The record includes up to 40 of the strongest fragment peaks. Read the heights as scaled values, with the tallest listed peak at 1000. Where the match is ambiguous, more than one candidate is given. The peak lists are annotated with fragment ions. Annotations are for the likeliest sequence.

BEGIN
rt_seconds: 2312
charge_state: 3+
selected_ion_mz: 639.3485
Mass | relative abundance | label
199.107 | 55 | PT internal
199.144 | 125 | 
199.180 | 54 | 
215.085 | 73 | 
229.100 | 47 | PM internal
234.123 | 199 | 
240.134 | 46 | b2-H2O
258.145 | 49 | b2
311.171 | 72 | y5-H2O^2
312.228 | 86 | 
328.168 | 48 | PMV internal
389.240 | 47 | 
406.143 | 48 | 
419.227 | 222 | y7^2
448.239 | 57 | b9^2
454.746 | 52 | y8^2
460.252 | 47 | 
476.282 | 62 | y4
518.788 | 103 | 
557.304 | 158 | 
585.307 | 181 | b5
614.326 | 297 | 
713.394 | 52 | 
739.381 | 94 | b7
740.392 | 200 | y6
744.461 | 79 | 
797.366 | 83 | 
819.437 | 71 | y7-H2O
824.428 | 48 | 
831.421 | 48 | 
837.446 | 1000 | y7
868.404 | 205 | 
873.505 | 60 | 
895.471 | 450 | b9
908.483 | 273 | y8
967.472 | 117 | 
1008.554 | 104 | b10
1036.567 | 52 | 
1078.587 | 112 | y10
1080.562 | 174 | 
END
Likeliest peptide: KEPMVPGVGIAPTYTISR (very high)
Molecular formula: C86H142N22O25S
Monoisotopic mass: 1915.0237 Da
Matched intensity: 60%
From protein: Fatty acid oxygenase-like protein (CTHT_0019380, G0S322)
Measured neutral mass: 1915.024 Da

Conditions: The analysed material came from Thermochaetoides thermophila. The sample: material: purified mitochondrial complex I. Proteolytic enzyme: trypsin. For these measurements the instrument was Orbitrap Fusion Lumos and fragmentation was done by HCD.